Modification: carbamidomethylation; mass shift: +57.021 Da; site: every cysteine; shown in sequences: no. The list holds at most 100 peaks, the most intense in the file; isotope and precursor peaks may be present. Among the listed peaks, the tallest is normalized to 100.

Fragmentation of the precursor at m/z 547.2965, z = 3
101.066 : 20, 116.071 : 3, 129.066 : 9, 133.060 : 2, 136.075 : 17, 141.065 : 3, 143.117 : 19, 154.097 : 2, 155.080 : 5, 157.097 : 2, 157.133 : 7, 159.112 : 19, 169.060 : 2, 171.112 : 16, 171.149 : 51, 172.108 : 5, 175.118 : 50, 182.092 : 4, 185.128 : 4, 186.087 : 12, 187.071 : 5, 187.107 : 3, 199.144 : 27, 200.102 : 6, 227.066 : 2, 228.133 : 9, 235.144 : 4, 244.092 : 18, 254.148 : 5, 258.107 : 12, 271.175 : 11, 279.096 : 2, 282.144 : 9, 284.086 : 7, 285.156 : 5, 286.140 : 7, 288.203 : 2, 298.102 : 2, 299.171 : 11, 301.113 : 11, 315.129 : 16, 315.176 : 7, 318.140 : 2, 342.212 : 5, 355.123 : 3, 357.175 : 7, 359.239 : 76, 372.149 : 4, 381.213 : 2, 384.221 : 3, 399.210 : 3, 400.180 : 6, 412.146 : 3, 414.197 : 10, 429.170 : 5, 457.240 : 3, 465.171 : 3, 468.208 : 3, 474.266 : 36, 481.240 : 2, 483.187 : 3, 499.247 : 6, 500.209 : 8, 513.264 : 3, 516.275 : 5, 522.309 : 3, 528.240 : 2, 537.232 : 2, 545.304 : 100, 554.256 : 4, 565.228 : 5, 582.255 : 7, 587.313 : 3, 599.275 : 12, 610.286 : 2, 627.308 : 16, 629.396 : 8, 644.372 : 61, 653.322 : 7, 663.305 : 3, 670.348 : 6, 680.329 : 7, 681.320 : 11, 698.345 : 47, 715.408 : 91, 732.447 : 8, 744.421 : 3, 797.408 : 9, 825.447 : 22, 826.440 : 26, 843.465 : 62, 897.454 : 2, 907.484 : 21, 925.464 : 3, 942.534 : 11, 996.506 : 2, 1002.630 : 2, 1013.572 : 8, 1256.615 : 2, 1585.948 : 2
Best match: VVGQDQAVQAVADAIR
Confidence: 99%
Chemical formula: C69H118N22O24
Precursor mass error: -0.8 ppm
Explained intensity: 77%
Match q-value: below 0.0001
Protein match: Chaperone protein ClpB (clpB, A0AA87TF51)
Location: 574-589
Observed mass: 1638.868 Da
Fragment ions: {"175.12": "y1 +R", "288.20": "y2 +I", "359.24": "y3 +A", "474.27": "y4 +D", "545.30": "y5 +A", "644.37": "y6 +V", "715.41": "y7 +A", "843.47": "y8 +Q", "942.53": "y9 +V", "1013.57": "y10 +A", "199.14": "b2 +VV", "384.22": "b4 +GQ", "499.25": "b5 +D", "627.31": "b6 +Q", "698.35": "b7 +A", "797.41": "b8 +V", "925.46": "b9 +Q", "996.51": "b10 +A", "271.18": "y2-NH3", "342.21": "y3-NH3", "457.24": "y4-NH3", "826.44": "y8-NH3", "481.24": "b5-H2O", "610.29": "b6-NH3", "680.33": "b7-H2O", "681.32": "b7-NH3", "171.15": "a2", "670.35": "a7", "143.12": "internal AV-CO", "157.10": "internal VG", "157.13": "internal AI-CO", "171.11": "internal AV", "172.11": "internal QA-CO", "185.13": "internal AI", "186.09": "internal GQ", "187.07": "internal AD", "200.10": "internal QA", "228.13": "internal VQ", "244.09": "internal QD", "258.11": "internal ADA", "285.16": "internal VGQ", "286.14": "internal VAD", "299.17": "internal QAV", "301.11": "internal GQD", "315.13": "internal DQA", "357.18": "internal AVAD", "372.15": "internal QDQ", "400.18": "internal VGQD", "414.20": "internal DQAV", "429.17": "internal GQDQ"}

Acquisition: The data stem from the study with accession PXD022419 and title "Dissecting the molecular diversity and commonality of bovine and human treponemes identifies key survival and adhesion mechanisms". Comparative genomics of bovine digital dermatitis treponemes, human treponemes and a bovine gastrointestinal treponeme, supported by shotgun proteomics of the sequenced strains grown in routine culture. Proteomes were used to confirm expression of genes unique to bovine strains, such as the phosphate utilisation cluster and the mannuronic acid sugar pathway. Conditions of this sample: material: cell pellet. The proteins underwent trypsin digestion. The measurements were made on Q Exactive.